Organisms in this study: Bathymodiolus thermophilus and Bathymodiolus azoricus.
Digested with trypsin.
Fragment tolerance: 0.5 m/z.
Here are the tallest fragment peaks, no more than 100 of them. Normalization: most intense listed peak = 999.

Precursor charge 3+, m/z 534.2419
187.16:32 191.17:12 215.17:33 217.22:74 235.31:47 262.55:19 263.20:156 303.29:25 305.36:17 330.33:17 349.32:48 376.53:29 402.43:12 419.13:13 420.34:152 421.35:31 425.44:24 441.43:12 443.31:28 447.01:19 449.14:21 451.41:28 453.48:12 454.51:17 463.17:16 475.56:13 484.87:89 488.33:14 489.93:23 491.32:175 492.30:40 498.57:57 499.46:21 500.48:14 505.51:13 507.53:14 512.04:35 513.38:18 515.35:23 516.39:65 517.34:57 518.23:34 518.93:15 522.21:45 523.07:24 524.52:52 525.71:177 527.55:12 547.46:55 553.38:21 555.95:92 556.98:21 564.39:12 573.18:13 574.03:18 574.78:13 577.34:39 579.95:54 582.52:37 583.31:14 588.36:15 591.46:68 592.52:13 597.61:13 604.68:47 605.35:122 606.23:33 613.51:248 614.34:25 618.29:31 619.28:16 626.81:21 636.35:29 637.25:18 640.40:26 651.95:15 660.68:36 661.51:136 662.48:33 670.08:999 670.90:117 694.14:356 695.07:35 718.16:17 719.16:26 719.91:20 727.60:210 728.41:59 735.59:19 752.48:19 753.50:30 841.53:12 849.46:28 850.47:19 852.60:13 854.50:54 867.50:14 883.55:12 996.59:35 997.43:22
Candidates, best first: {"FDIDKDDFNAASDK": "99%"}
PTMs: none; Elemental formula: C69H101N17O27; Share of listed intensity explained: 47%; Cleavages seen: 7 of 13; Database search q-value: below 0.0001; Observed mass: 1599.704 Da
Fragment ions:
ion	m/z
y12++	670.08
y11++	613.51
y13++	727.60
y5 or b4	491.32
b2	263.20
y4	420.34
b12-H2O++ or y12-NH3++	661.51
y6	605.35
y10++ or b9++	555.95
y3	349.32
b8	996.59
y6 iso1	606.23
y4 iso1	421.35
b7	849.46
b8 iso1	997.43
b7 iso1	850.47